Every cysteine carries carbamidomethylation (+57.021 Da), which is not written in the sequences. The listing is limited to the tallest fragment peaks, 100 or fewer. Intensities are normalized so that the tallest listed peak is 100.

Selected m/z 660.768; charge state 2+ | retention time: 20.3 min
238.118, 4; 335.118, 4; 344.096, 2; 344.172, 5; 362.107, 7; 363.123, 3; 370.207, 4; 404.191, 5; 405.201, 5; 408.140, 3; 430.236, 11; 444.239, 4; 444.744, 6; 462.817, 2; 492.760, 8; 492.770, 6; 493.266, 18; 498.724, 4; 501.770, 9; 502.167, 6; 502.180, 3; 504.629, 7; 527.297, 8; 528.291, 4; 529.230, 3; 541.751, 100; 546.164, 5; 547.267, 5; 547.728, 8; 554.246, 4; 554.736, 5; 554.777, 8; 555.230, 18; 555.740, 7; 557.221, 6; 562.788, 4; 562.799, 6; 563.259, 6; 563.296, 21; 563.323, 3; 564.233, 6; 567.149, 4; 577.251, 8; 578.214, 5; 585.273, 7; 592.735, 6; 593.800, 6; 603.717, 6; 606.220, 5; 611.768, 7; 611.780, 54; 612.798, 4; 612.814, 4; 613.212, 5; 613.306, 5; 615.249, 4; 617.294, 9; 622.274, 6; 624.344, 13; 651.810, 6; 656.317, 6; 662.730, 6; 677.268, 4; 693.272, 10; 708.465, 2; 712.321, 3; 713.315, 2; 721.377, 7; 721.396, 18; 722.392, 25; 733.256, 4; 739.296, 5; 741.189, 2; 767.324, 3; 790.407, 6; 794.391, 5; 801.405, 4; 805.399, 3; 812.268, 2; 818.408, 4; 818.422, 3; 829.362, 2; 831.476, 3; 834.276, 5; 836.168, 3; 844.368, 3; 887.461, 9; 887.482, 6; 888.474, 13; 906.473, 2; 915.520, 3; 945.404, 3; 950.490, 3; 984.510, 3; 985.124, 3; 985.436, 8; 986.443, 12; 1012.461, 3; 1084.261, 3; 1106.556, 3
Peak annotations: 430.236 = y4, 527.297 = y5 +P, 624.344 = y6 +P, 721.396 = y7 +P, 985.436 = y9 +PS(+79.97), 541.751 = y10++ +P, 790.407 = y8-H3PO4, 887.482 = y9-H3PO4, 444.239 = y9-H3PO4++, 984.510 = y10-H3PO4, 492.770 = y10-H3PO4++, 528.291 = y11-H3PO4++, 238.118 = b3-H3PO4, 502.167 = b5-H3PO4, 611.780 = prec-H3PO4++, 344.096 = internal PPS(+79.97)-H2O, 362.107 = internal PPS(+79.97)
Top hit: S(+79.97)APPS(+79.97)PPPPGTR (confidence 0.99)
PTMs: phosphorylation on S1 and phosphorylation on S5
Calculated monoisotopic mass: 1319.5312 Da
Matched intensity: 36%
Backbone bonds with an ion: 6 of 11
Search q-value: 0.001
From protein: G-protein-signaling modulator 3 (GPSM3, Q9Y4H4)
Protein positions: 35-46
Organism: Homo sapiens
Neutral mass: 1319.521 Da

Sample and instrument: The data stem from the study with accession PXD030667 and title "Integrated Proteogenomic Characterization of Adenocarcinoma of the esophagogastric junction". The sample was sourced from Homo sapiens. Proteogenomic study of adenocarcinoma of the esophagogastric junction (AEG), profiling the proteome and phosphoproteome of tumor tissues and paired normal adjacent tissues from 103 untreated patients. Tumor versus normal differences and proteomic subtypes of tumors were examined. Proteolysis: trypsin. MS used: autoflex.